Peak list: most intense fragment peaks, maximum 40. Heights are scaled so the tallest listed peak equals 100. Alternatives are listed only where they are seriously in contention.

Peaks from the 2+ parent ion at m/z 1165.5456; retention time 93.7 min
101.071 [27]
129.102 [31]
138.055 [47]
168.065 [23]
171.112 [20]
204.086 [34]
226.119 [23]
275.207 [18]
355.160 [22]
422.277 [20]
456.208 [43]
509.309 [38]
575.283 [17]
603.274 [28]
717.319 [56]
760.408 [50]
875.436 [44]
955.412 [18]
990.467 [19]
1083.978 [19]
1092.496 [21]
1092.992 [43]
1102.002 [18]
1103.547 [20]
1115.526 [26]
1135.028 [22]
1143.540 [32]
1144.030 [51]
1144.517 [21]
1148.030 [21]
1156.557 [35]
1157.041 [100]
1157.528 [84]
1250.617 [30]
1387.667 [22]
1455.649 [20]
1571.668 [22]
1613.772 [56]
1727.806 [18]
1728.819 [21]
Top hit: TPQEFNPEHFLDDNHSFKK - almost certain, 99%
Monoisotopic mass: 2329.0764 Da; Explained intensity: 65%; Cleavages seen: 13 of 18; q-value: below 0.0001; Species: Mus musculus
Interpreted peaks:
101.071 [27] [imm. Q]
129.102 [31] [y1-H2O]
138.055 [47] [none]
168.065 [23] [none]
171.112 [20] [a2]
204.086 [34] [none]
226.119 [23] [int. PQ]
275.207 [18] [y2]
355.160 [22] [int. PQE]
422.277 [20] [y3]
456.208 [43] [b4]
509.309 [38] [y4]
575.283 [17] [a5]
603.274 [28] [b5]
717.319 [56] [b6]
760.408 [50] [y6]
875.436 [44] [y7]
955.412 [18] [none]
990.467 [19] [y8]
1083.978 [19] [b18-NH3++]
1092.496 [21] [b18++]
1092.992 [43] [b18++ M+1]
1102.002 [18] [none]
1103.547 [20] [y9]
1115.526 [26] [none]
1135.028 [22] [none]
1143.540 [32] [none]
1144.030 [51] [none]
1144.517 [21] [none]
1148.030 [21] [none]
1156.557 [35] [none]
1157.041 [100] [p-NH3++]
1157.528 [84] [none]
1250.617 [30] [y10]
1387.667 [22] [y11]
1455.649 [20] [b12]
1571.668 [22] [none]
1613.772 [56] [y13]
1727.806 [18] [y14]
1728.819 [21] [y14 M+1]

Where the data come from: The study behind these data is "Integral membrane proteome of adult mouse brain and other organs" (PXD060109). Species: Mus musculus. The sample: genotype: wild type; material: lung; extract: integral membrane fraction (carbonate-extracted); time: adult. Protease used: trypsin.